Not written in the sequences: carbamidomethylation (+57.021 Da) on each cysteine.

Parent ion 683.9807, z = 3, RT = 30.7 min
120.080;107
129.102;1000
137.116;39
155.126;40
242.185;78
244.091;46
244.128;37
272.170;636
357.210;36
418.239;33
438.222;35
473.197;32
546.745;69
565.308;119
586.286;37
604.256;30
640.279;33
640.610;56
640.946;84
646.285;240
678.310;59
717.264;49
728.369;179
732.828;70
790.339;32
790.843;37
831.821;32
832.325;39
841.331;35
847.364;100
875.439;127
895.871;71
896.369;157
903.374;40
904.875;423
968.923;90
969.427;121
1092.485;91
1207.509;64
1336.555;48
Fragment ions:
* 120.080 = imm. F
* 129.102 = y1-H2O
* 242.185 = b2
* 244.128 = y2-H2O
* 357.210 = b3
* 418.239 = y3
* 438.222 = y6 2+
* 473.197 = internal KDND
* 546.745 = y8 2+
* 565.308 = y4
* 586.286 = b5
* 604.256 = y9 2+
* 646.285 = y15 3+
* 678.310 = p-NH3 3+
* 728.369 = y5
* 732.828 = y11 2+
* 790.339 = y12 2+
* 790.843 = y12 2+ isotope
* 847.364 = y13 2+
* 875.439 = y6
* 895.871 = y14-H2O 2+
* 896.369 = y14-NH3 2+
* 904.875 = y14 2+
* 968.923 = y15 2+
* 969.427 = y15 2+ isotope
* 1092.485 = y8
* 1207.509 = y9
* 1336.555 = y10
Putative peptide: IKDNDKEDGCFYFRDK, 0.99
Modifications: only the fixed ones | Elemental formula: C89H132N24O30S | Calculated monoisotopic mass: 2048.9262 Da | Mass error: -2.9 ppm | Protein's organism: Homo sapiens | Measured neutral mass: 2048.920 Da | Order taken from the database: G9-C10, R14-K16

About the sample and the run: The sample analysed here came from Homo sapiens. Recorded for this sample: extract: whole proteome; method: triplex SILAC (light/medium/heavy), basic reversed-phase fractionation, Q Exactive; silac mix: light lenalidomide 1 uM, medium lenalidomide 10 uM, heavy DMSO; fraction: 18. The protease used was trypsin. Spectra were acquired by HCD fragmentation.